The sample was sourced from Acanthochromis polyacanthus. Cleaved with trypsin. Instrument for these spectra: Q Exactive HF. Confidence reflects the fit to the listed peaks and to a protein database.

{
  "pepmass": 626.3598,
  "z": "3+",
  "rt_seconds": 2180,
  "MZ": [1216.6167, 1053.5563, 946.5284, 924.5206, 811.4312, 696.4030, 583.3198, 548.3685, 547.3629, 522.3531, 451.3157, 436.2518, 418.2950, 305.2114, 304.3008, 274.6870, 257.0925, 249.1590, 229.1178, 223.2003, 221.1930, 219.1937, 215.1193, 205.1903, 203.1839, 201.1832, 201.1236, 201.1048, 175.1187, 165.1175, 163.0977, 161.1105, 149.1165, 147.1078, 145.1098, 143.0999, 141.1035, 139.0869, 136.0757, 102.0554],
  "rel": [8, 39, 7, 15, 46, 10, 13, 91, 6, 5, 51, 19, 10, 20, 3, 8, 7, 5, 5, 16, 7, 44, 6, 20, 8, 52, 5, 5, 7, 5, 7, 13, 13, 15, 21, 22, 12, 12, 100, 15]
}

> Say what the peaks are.
451.3157 -> y1+ +K(+304.21) | 548.3685 -> y2+ +P | 274.6870 -> y2++ | 436.2518 -> b1+ +(+304.21)-M | 583.3198 -> b2+ +F | 696.4030 -> b3+ +L | 811.4312 -> b4+ +D | 924.5206 -> b5+ +I | 1053.5563 -> b6+ +E | 1216.6167 -> b7+ +Y | 201.1236 -> int. LD-CO | 229.1178 -> int. LD | 102.0554 -> immonium E | 136.0757 -> immonium Y | 305.2114 -> tag ion

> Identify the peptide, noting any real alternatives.
1. (+304.21)-MFLDIEYIPK(+304.21) | 99%

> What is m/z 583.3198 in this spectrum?
The ion at m/z 583.3198 is b2+, corresponding to the first 2 residues (MF), charge 1+.

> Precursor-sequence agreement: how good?
Theory gives m/z 626.3616; the error is then -2.9 ppm.